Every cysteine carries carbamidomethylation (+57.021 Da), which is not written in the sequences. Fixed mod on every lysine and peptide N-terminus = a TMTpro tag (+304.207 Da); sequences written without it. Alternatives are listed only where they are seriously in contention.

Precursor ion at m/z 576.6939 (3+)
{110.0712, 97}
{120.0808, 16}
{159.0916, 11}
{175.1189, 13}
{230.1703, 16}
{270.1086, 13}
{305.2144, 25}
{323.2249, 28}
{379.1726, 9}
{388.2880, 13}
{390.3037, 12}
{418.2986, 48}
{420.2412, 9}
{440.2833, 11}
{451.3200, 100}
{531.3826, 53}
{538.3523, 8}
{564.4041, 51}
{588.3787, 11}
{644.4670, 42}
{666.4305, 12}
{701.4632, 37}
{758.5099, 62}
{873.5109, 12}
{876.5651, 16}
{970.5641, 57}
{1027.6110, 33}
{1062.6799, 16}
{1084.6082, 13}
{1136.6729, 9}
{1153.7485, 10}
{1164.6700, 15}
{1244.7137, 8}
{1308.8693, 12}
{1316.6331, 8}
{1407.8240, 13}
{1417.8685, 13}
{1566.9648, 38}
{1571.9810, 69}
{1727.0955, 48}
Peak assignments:
451.3200	y1+
564.4041	y2+
701.4632	y3+
873.5109	y5+
970.5641	y6+
1084.6082	y7+
418.2986	b1+
531.3826	b2+
644.4670	b3+
758.5099	b4+
1027.6110	b7+
1164.6700	b8+
390.3037	a1+
1136.6729	a8+
270.1086	internal-PGN(deam)
110.0712	imm. H
305.2144	whole tag
Likeliest peptide: ILINPGN(deam)HLK
Chance of being right: 0.98
Matched intensity: 62%
Bond coverage: 8 of 9
Protein match: Calcium-activated potassium channel subunit alpha-1 (Kcnma1, Q62976)
Precursor neutral mass: 1727.060 Da
Stretches of unproven order: G6-N7

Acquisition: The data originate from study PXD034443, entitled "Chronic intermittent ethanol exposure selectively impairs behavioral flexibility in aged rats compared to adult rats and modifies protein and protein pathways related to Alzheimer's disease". Sample origin: Rattus norvegicus. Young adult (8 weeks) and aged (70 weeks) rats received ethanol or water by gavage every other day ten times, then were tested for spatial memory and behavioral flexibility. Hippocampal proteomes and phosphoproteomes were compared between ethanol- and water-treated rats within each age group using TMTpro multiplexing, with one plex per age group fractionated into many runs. Sample details: material: hippocampus; time: young adult (8 weeks old at start); tmt mix: ethanol gavage and water gavage rats; fraction: 15. Peptides were produced with trypsin as the protease. Spectrometer: Q Exactive HF.